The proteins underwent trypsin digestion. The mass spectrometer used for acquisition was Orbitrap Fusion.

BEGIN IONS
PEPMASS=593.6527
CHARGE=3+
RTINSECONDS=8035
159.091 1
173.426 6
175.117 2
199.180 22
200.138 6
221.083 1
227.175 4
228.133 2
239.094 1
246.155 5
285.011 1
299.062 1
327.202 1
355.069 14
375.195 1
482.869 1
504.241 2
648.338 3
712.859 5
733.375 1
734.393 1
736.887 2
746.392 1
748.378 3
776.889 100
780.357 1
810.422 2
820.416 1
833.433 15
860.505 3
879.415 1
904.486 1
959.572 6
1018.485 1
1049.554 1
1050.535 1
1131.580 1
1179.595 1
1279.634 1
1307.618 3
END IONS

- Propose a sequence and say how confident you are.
  1) IIGAEFIRVFEEEAR (99%)

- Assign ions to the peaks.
  y(1) 175.117, a(2) 199.180, b(2) 227.175, y(2) 246.155, y(3) 375.195, y(4) 504.241, y(10)++ 648.338, y(11)++ 712.859, y(12)++ 748.378, y(13)++ 776.889, y(6) 780.357, y(14)++ 833.433, y(7) 879.415, y(8)-NH3 1018.485, y(9)-NH3 1131.580

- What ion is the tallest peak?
  The signal at m/z 776.889 is annotated y(13)++: the last 13 residues (GAEFIRVFEEEAR), charge 2+.

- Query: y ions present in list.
  y1, y2, y3, y4, y6, y7, y10, y11, y12, y13 and y14.

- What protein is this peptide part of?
  GMP synthase (glutamine-hydrolyzing) (ABID13_001687, A0ABV2FVK3, Enterocloster citroniae), residues 220 to 234; it is shared, with other genes numbering 2.

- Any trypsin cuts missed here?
  missed=1; after R8.